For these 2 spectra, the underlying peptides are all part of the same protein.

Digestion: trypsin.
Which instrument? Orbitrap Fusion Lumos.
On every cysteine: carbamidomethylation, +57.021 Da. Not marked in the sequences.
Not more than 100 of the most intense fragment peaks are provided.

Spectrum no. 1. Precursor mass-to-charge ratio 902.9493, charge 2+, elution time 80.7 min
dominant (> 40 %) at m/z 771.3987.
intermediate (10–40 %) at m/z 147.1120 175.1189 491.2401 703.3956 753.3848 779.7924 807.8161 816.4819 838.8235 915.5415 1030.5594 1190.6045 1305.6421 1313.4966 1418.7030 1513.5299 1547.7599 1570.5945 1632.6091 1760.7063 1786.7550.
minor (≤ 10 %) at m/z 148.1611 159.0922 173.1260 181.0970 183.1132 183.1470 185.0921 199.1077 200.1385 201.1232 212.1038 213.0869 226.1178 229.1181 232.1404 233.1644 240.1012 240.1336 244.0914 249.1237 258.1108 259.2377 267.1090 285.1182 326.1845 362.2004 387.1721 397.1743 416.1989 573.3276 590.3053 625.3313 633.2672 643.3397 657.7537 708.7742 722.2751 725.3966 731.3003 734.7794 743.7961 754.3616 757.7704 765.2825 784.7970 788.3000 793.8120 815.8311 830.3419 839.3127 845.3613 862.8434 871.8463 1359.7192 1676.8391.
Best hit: KEELDCDVLLVCVGR (confidence 0.99)
What each peak is:
y1 175.1189
y2 232.1404
y4 491.2401
y5 590.3053
y6 703.3956
y7 816.4819
y8 915.5415
y9 1030.5594
y10 1190.6045
y11 1305.6421
y12 1418.7030
y13 1547.7599
b2-H2O 240.1336
int VCVG 416.1989

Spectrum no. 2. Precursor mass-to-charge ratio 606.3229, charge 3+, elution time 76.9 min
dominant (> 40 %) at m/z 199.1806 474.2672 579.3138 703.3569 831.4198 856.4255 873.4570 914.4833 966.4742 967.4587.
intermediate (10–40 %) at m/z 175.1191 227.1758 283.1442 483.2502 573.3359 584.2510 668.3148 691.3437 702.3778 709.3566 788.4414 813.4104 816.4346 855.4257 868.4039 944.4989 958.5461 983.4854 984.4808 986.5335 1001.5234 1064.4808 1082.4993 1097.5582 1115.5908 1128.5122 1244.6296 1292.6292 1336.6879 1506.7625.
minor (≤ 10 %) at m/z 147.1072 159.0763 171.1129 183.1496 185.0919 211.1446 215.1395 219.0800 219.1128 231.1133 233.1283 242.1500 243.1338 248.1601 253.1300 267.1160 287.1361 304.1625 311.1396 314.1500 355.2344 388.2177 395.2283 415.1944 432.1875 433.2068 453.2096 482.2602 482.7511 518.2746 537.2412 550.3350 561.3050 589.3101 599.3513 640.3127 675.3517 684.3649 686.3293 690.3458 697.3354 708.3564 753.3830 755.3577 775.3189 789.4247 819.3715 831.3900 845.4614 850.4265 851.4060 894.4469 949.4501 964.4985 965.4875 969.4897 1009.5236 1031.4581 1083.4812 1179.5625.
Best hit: RPYTANLGLEEVGIER (confidence 0.99)
What each peak is:
y1 175.1191
y2 304.1625
y4 474.2672
y5 573.3359
y6 702.3778
y7 831.4198
y8 944.4989
y9 1001.5234
b4 518.2746
b5 589.3101
b6 703.3569
b7 816.4346
b8 873.4570
b9 986.5335
b10 1115.5908
b11 1244.6296
y2-NH3 287.1361
y6-H2O 684.3649
y7-H2O 813.4104
b6-NH3 686.3293
b8-NH3 856.4255
a7 788.4414
a8 845.4614
a9 958.5461
int LG 171.1129
int LE-CO 215.1395
int LE 243.1338
int PYTA 433.2068

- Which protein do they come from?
  dihydrolipoyl dehydrogenase (g.22764, A0A1B6H2C0, Cuerna arida).

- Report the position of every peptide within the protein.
  KEELDCDVLLVCVGR (314-328), RPYTANLGLEEVGIER (329-344).

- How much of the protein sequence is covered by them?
  The peptides include 31 of the 360 residues of the protein (9%).